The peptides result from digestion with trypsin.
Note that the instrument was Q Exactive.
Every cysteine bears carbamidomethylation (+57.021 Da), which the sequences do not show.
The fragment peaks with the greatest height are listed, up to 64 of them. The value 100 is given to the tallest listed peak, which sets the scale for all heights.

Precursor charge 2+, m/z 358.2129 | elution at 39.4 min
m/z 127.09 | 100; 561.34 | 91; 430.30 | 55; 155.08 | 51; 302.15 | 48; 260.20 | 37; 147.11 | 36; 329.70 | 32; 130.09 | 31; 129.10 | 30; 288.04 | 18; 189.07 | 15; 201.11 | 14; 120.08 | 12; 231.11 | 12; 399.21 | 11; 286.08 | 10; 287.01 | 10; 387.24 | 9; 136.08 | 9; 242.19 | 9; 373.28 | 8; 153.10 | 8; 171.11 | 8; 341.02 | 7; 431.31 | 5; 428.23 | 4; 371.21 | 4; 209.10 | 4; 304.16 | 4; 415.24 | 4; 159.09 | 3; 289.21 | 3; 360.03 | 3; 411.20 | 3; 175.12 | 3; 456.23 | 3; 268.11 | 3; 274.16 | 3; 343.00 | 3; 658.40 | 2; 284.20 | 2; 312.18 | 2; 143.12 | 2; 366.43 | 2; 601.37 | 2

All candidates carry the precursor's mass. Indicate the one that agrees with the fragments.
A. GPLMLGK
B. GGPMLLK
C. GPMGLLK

C = GPMGLLK. Matched b and y ions stand at 6 for A, 7 for B and 9 for C.

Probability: 99%
Peaks accounted for: 127.09 (a2); 129.10 (y1-H2O); 130.09 (y1-NH3); 143.12 (internal GL-CO); 147.11 (y1); 155.08 (b2); 171.11 (internal GL); 189.07 (internal MG); 242.19 (y2-H2O); 260.20 (y2); 268.11 (b3-H2O); 284.20 (internal GLL); 302.15 (internal MGL); 329.70 (y6(2+)); 373.28 (y3); 399.21 (internal PMGL); 415.24 (internal MGLL); 428.23 (a5); 430.30 (y4); 456.23 (b5); 561.34 (y5); 658.40 (y6)